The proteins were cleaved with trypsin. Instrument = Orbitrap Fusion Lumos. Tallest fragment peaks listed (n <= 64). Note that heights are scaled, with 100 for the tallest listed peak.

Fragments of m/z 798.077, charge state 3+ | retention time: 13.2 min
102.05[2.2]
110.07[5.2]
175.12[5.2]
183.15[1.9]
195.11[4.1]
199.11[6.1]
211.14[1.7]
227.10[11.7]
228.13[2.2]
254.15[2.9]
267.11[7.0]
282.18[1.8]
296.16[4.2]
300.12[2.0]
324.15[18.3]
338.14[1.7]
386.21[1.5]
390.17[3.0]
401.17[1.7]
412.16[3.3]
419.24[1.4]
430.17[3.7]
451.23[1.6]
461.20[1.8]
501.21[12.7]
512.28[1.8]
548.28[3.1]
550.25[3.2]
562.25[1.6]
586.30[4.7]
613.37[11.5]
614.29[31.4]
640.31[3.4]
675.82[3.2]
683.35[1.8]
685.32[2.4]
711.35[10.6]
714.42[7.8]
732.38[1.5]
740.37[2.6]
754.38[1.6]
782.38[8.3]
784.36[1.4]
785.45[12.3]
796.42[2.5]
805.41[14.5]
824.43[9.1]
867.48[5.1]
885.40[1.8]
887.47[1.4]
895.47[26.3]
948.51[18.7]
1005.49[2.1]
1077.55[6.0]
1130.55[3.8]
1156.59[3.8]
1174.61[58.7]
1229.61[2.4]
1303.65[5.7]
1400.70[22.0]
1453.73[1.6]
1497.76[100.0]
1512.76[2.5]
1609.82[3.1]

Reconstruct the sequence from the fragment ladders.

The precursor has m/z 798.077 and charge 3+, which gives a neutral mass of 2391.209 Da.

We read the y series from the C-terminus, starting from water plus a proton (19.018):
y1 175.12: +156.10 = R
y 613.37: +438.25 = a stretch that the mass alone does not identify
y 714.42: +101.05 = T
y 785.45: +71.03 = A
y 948.51: +163.06 = Y
y 1077.55: +129.04 = E
y 1174.61: +97.06 = P
y 1303.65: +129.04 = E
y 1400.70: +97.05 = P
y 1497.76: +97.06 = P
From the end of the y ladder to the whole peptide (MH+): 894.46 = a stretch that the mass alone does not identify

b series, read from the N-terminus, starting from a proton (1.007):
b2 267.11: +266.10 = perhaps E + H (order unknown)
b3 430.17: +163.06 = Y
b4 501.21: +71.04 = A
b5 614.29: +113.08 = L/I
b6 711.35: +97.06 = P
b7 824.43: +113.08 = L/I
b8 895.47: +71.04 = A

What the steps support is <266.10>YALPLAPPEPEYAT<438.25>R; they leave the rest open. Mass does not tell L from I, so L stands for either.

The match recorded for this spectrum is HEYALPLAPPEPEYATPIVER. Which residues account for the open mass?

HE weighs 266.102, for the gap of 266.10.
PIVE weighs 438.248, for the gap of 438.25.
Its calculated mass is 2391.211 Da, and the precursor gives 2391.209.

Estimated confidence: 0.99
Peak assignments:
* 102.05 = imm E
* 110.07 = imm H
* 175.12 = y1
* 183.15 = int LP-CO
* 195.11 = int PP
* 199.11 = int TP
* 211.14 = int LP
* 227.10 = int PE
* 267.11 = b2
* 282.18 = int ALP
* 324.15 = int PPE
* 386.21 = y3-NH3
* 390.17 = int PEY
* 412.16 = b3-H2O
* 430.17 = b3
* 461.20 = int PEYA
* 501.21 = b4
* 550.25 = int PPEPE
* 562.25 = int PEYAT
* 586.30 = a5
* 613.37 = y5
* 614.29 = b5
* 683.35 = a6
* 711.35 = b6
* 714.42 = y6
* 740.37 = y13-H2O++
* 785.45 = y7
* 824.43 = b7
* 895.47 = b8
* 948.51 = y8
* 1077.55 = y9
* 1156.59 = y10-H2O
* 1174.61 = y10
* 1303.65 = y11
* 1400.70 = y12
* 1497.76 = y13